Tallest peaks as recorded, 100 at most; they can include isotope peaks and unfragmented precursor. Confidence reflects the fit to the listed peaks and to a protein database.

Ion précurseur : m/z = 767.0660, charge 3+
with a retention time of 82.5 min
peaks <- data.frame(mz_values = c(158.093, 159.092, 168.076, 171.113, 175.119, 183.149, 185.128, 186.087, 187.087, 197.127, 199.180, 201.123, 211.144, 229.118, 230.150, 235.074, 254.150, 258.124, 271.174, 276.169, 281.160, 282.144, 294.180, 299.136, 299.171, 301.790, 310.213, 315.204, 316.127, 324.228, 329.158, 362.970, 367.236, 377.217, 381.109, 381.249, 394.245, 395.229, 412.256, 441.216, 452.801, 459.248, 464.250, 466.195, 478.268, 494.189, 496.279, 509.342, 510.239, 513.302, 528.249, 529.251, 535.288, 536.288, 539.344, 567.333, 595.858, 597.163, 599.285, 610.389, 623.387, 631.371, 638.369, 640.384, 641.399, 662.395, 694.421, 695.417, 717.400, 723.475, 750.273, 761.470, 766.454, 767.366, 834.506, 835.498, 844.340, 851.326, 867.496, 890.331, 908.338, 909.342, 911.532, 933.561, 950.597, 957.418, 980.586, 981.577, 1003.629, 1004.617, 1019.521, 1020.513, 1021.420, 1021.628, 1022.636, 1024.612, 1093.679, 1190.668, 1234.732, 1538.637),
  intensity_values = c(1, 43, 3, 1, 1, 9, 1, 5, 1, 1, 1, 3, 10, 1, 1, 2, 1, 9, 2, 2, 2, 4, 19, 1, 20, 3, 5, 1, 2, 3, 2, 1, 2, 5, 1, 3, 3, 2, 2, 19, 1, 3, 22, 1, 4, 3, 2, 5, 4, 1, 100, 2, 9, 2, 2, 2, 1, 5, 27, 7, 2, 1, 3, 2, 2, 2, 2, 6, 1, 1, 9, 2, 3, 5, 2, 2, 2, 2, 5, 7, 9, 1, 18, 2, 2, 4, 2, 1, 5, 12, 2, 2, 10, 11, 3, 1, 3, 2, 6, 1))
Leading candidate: QGIITKPIVAWAIGTC(triox)ASM(ox)FK (prob. 90%)
Mass error: +0.4 ppm
Intensity explained: 76%
Bond coverage: 15 of 20
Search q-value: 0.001
Protein match: ATP citrate synthase (acl1, A0A8S8ZNB4)
Protein positions: 293-313
Precursor neutral mass: 2298.176 Da
Order not fixed by the main ion series: Q1-G2, P7-V9, W11-A12, F20-K21
Ion assignments:
158.093 → a2
159.092 → W immonium
168.076 → b2-H2O
171.113 → int. GI
183.149 → int. PI-CO
185.128 → int. AI
186.087 → b2
211.144 → int. PI
230.150 → int. TK
235.074 → int. SM(ox)
258.124 → int. AW
271.174 → a3
276.169 → y2-H2O
281.160 → b3-H2O
282.144 → b3-NH3
294.180 → y2
299.171 → b3
310.213 → int. PIV
329.158 → int. AWA
377.217 → y3-CH4SO
381.109 → int. GTC(triox)A
381.249 → int. PIVA
394.245 → b4-H2O
395.229 → b4-NH3
412.256 → b4
441.216 → y3
464.250 → y4-CH4SO
496.279 → b5-NH3
510.239 → y4-H2O
513.302 → b5
528.249 → y4
529.251 → y4 isotope
535.288 → y5-CH4SO
536.288 → y5-CH4SO isotope
595.858 → b11-NH3++
599.285 → y5
623.387 → b6-H2O
631.371 → b12-NH3++
638.369 → int. PIVAWA
641.399 → b6
750.273 → y6
834.506 → b8-NH3
851.326 → y7
890.331 → y8-H2O
908.338 → y8
909.342 → y8 isotope
950.597 → b9
1003.629 → b10-H2O
1004.617 → b10-NH3
1021.420 → y9
1021.628 → b10
1022.636 → b10 isotope

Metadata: The sample was taken from Sordaria macrospora. Sample conditions: strain: R19027 (wild type); genotype: wild type; genome: PRJNA391581; material: mycelium; time: 7 days; medium: BMM liquid medium; method: trypsin digestion, pH 8. The protease used was trypsin.